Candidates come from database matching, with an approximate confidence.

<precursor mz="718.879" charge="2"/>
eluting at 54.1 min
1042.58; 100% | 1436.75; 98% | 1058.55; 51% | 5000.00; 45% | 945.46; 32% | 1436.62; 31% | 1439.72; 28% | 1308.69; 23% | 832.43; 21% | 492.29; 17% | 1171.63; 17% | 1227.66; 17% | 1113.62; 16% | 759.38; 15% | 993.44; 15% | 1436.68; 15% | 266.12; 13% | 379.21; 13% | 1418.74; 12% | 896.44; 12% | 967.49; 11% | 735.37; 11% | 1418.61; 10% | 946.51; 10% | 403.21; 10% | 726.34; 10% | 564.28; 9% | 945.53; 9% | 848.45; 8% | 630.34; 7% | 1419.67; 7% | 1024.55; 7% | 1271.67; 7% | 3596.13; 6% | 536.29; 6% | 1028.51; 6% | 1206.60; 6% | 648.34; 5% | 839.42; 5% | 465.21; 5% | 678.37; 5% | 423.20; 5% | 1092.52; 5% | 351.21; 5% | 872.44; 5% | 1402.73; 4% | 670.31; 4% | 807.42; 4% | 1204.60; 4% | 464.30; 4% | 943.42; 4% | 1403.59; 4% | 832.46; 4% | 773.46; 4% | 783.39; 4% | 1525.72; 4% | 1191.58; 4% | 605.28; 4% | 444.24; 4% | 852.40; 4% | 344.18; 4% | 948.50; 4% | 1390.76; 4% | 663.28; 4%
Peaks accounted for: {"266.12": "b3+", "351.21": "a4+", "379.21": "b4+", "403.21": "y3+", "464.30": "a5+", "492.29": "b5+", "630.34": "y5+", "678.37": "b6+", "759.38": "y6+", "807.42": "b7+", "945.46": "y7+", "1058.55": "y8+", "1171.63": "y9+", "1308.69": "y10+", "1436.75": "parent+"}
Peptide call: AGHILWENLPMR, probability 99%
Modifications: none
Chemical formula: C65H101N19O16S
Intensity explained: 37%
Backbone bonds with an ion: 7 of 11
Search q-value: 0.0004
Order not shown by the fragments: A1-G2, N8-L9, P10-R12

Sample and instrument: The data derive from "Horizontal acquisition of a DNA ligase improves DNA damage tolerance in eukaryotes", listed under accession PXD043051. The sample material stems from Adineta vaga. The sample: material: whole animal soluble protein extract. The protease here was trypsin. Acquisition instrument: timsTOF Pro.